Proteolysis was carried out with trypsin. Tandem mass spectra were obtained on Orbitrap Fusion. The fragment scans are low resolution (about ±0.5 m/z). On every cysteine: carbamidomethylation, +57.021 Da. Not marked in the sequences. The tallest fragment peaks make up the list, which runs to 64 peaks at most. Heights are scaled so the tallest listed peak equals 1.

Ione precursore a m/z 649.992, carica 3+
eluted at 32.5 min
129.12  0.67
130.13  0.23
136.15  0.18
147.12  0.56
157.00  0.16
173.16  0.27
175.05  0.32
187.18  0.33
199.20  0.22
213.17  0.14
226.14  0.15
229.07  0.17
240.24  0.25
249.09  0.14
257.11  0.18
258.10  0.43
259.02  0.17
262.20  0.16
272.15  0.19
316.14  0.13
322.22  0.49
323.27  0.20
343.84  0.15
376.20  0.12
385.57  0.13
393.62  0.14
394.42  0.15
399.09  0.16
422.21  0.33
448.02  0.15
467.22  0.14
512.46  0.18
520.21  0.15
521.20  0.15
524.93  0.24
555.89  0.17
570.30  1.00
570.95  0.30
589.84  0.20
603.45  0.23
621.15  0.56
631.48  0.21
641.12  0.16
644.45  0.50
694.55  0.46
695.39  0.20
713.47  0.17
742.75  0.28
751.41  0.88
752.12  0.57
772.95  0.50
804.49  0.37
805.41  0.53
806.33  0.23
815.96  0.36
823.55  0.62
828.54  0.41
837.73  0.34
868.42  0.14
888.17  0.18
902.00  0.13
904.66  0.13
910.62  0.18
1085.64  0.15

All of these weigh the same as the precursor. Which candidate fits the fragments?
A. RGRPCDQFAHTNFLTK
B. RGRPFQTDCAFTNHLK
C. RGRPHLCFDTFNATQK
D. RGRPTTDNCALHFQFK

It's C: RGRPHLCFDTFNATQK.

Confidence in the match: 99%
Interpreted peaks: a1 or y1-18 (129.12); y1 (147.12); y2-18 (257.11); y3 (376.20); b4 (467.22); b9^2 (570.30); b10^2 (621.15); b11^2 (694.55); b12^2 (751.41); b14-18^2 (828.54); b14^2 (837.73); y14^2 (868.42)